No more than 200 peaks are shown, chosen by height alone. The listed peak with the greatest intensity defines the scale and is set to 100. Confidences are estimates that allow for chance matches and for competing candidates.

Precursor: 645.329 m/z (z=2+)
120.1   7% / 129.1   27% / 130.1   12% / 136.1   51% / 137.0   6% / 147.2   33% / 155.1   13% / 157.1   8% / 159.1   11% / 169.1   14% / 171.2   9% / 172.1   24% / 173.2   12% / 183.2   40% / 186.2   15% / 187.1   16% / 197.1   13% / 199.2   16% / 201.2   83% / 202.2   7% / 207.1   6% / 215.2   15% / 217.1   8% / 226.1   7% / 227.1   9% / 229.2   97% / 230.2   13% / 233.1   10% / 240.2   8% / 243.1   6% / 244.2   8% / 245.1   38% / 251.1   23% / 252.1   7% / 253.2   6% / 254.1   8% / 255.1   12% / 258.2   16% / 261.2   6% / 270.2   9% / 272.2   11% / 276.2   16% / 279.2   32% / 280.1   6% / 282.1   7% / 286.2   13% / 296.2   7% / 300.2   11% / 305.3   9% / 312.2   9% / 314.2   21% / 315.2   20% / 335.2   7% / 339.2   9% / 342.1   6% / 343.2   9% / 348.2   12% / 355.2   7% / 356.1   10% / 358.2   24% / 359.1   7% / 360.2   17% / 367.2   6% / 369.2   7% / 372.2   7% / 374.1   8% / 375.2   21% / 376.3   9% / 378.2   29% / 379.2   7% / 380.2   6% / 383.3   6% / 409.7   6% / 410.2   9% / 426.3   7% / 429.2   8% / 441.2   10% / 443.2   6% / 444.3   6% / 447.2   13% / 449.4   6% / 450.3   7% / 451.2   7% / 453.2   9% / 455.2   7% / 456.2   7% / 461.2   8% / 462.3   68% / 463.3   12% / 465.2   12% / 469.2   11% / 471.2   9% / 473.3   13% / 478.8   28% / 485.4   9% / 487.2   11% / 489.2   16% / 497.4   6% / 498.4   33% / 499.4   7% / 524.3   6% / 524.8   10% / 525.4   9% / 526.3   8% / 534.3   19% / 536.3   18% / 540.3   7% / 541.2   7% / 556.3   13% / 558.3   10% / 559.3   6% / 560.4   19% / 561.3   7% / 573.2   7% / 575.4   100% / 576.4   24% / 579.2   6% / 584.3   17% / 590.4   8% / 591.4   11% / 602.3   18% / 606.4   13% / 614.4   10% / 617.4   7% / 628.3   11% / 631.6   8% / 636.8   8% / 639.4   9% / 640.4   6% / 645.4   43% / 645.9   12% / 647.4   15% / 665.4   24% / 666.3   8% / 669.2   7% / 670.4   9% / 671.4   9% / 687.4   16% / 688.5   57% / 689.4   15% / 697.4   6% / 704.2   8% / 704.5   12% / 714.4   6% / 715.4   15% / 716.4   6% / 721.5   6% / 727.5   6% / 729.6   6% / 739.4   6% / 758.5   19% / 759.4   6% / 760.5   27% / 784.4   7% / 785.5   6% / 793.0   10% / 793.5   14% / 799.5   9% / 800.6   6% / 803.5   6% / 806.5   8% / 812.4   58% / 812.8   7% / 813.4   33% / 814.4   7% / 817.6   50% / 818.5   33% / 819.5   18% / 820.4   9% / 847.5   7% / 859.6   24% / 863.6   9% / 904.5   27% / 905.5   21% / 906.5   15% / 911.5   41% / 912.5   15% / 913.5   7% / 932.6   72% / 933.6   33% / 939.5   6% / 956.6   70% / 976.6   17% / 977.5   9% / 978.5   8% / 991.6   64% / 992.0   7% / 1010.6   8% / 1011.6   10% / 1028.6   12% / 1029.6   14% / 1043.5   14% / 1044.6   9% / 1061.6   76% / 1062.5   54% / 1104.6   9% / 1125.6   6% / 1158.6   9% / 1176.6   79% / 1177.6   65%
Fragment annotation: 147.2: y(1) +K, 276.2: y(2) +E, 375.2: y(3) +V, 462.3: y(4) +S, 575.4: y(5) +L, 688.5: y(6) +I, 817.6: y(7) +E, 932.6: y(8) +D, 1061.6: y(9) +E, 1176.6: y(10) +D, 229.2: b(2) +LD, 358.2: b(3) +E, 473.3: b(4) +D, 602.3: b(5) +E, 715.4: b(6) +I, 258.2: y(2)-H2O, 670.4: y(6)-H2O, 799.5: y(7)-H2O, 1043.5: y(9)-H2O, 1158.6: y(10)-H2O, 455.2: b(4)-H2O, 584.3: b(5)-H2O, 697.4: b(6)-H2O, 1125.6: b(10)-H2O, 201.2: a(2), 359.1: b(3) iso1, 463.3: y(4) iso1, 576.4: y(5) iso1, 689.4: y(6) iso1, 716.4: b(6) iso1, 818.5: y(7) iso1, 933.6: y(8) iso1, 1062.5: y(9) iso1, 1177.6: y(10) iso1
Best candidate: LDEDEILSVEK (confident, 99%)
Formula: C55H92N12O23; Share of listed intensity explained: 35%; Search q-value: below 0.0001; Measured neutral mass: 1288.643 Da

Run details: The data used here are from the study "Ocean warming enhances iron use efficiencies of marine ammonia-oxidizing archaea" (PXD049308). Sample source (organism): Nitrosopumilus maritimus SCM1. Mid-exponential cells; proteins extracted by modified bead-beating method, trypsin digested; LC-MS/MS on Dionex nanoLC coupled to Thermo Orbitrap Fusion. Sample details: strain: SCM1; material: whole cells; medium: trace metal clean medium with 1 mM ammonia. enzyme=trypsin. Instrument: Orbitrap Fusion. Fragments were measured at unit resolution, so match them within 0.5 m/z.